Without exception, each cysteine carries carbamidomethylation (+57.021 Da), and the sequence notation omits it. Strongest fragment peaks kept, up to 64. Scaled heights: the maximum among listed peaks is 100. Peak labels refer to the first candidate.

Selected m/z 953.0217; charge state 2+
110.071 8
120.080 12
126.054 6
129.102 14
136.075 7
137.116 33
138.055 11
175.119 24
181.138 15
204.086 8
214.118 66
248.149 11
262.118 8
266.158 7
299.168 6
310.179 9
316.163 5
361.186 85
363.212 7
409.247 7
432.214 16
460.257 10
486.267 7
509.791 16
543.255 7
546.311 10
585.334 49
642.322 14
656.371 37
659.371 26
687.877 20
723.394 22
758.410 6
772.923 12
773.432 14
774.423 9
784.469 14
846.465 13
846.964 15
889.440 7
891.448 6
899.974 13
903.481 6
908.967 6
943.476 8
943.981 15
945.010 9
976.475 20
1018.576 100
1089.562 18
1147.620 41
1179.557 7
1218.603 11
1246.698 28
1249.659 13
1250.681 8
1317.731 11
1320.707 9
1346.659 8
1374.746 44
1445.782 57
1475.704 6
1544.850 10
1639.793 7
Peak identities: 175.12 = y1 +R; 585.33 = y5; 656.37 = y6 +A; 784.47 = y7 +K; 1018.58 = y9 +PH; 509.79 = y9^2; 1147.62 = y10 +E; 1246.70 = y11 +V; 1317.73 = y12 +A; 659.37 = y12^2; 1374.75 = y13 +G; 687.88 = y13^2; 1445.78 = y14 +A; 723.39 = y14^2; 1544.85 = y15 +V; 772.92 = y15^2; 846.47 = y16^2 +F; 903.48 = y17^2 +N; 214.12 = b2 +VN; 361.19 = b3 +F; 460.26 = b4 +V; 758.41 = b8; 1249.66 = b12; 1320.71 = b13 +A; 642.32 = b7-17; 262.12 = int NF; 299.17 = int VAGA; 363.21 = int PHK; 110.07 = imm(H); 120.08 = imm(F); 846.96 = y16^2 isotope
Match: VNFVAGAVEPHKAPALER, almost certain
PTMs: none
Precursor error: +1.1 ppm
Backbone bonds with an ion: 13 of 17
Source protein: V-type proton ATPase 116 kDa subunit a 3 (TCIRG1, Q13488)
Location: 167-184
Species: Homo sapiens
Neutral mass: 1904.029 Da
Order taken from the database: P10-H11, P14-E17

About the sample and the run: Organism(s): Homo sapiens. The spectra were recorded with HCD fragmentation.